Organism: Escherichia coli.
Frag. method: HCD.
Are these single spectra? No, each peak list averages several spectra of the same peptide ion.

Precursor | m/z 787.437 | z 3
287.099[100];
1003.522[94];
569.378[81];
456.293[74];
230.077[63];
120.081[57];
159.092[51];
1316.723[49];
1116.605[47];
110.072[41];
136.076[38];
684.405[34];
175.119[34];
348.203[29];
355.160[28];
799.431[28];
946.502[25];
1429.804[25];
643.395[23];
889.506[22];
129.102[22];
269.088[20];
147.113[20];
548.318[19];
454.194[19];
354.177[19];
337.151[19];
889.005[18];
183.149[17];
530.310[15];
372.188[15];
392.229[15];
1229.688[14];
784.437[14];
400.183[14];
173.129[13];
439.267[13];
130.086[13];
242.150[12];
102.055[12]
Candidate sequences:
- DNGIAIPLHLSIIGFDDIPIAR (prob. 99%)
Molecular formula: C108H174N28O31 | Calculated monoisotopic mass: 2359.2900 Da | Explained intensity: 75% | Backbone bonds with an ion: 15 of 21 | Protein match: HTH-type transcriptional regulator GalS (galS, P25748) | Residues whose order the peaks leave open: D1-N2, A5-I6, P7-H9, P19-A21
Interpreted peaks: 110.07 is Imm-H, 120.08 is Imm-F, 175.12 is y1, 230.08 is b2, 242.15 is internal GIA, 269.09 is b3-H2O, 287.10 is b3, 348.20 is internal PLH, 372.19 is a4, 400.18 is b4, 439.27 is y4-NH3, 454.19 is b5-NH3, 456.29 is y4, 548.32 is internal PLHLS, 569.38 is y5, 684.41 is y6, 799.43 is y7, 889.01 is y16^2, 889.51 is y16^2+i, 946.50 is y8, 1003.52 is y9, 1116.61 is y10, 1229.69 is y11, 1316.72 is y12, 1429.80 is y13